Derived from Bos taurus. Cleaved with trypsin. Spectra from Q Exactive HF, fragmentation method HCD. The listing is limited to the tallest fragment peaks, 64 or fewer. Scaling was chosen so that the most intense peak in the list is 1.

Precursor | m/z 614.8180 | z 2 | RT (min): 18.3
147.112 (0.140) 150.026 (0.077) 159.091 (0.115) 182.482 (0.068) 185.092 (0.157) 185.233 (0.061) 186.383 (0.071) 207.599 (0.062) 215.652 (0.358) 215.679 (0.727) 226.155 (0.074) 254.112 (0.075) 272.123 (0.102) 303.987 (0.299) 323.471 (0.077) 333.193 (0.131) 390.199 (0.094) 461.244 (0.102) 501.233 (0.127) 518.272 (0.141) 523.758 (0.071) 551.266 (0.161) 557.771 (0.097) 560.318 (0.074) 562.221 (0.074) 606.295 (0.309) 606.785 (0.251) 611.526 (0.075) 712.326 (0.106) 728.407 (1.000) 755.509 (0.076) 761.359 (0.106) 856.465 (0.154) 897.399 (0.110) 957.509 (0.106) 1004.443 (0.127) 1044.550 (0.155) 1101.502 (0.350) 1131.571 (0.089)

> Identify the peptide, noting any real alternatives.
PSSTQPAVSQAR (secure)

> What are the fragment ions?
mz,ion
461.244,y4
560.318,y5
728.407,y7
856.465,y8
957.509,y9
1044.550,y10
1131.571,y11
185.092,b2
272.123,b3
501.233,b5
557.771,y11-NH3²⁺
254.112,b3-H2O
606.295,precursor-NH3²⁺

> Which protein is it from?
NADH dehydrogenase [ubiquinone] iron-sulfur protein 7, mitochondrial (NDUFS7, P42026), residues 38 to 49.

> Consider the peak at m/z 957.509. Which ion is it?
The peak at m/z 957.509 belongs to y9, i.e. the last 9 residues (TQPAVSQAR), charge 1+.